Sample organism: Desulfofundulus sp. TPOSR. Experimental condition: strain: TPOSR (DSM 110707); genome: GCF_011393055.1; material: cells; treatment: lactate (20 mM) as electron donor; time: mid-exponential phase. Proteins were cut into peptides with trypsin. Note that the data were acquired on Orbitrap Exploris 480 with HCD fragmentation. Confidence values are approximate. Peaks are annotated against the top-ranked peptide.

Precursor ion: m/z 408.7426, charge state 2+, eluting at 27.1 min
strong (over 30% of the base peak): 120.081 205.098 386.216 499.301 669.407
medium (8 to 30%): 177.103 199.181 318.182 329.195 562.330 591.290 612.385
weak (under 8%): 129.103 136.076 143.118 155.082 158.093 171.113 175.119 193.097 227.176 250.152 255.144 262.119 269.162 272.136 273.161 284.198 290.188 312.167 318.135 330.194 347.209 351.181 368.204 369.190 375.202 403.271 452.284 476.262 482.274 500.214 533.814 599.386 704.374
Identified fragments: 175.119 y1 +R, 329.195 y3 +PG, 386.216 y4 +G, 499.301 y5 +L, 250.152 y5++, 612.385 y6 +L, 669.407 y7 +G, 205.098 b2 +FG, 318.182 b3 +L, 158.093 y1-NH3, 312.167 y3-NH3, 368.204 y4-H2O, 369.190 y4-NH3, 482.274 y5-NH3, 177.103 a2, 290.188 a3, 143.118 internal-GL-CO, 155.082 internal-GP, 171.113 internal-GL, 199.181 internal-LL-CO, 227.176 internal-LL, 284.198 internal-GLL, 120.081 Imm-F
Rank 1: FGLLGPGR
ID confidence: 0.99
Mods: none; Formula: C38H61N11O9; Precursor error: +6.5 ppm; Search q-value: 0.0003; Precursor neutral mass: 815.471 Da; Residues the ladder does not order: P6-G7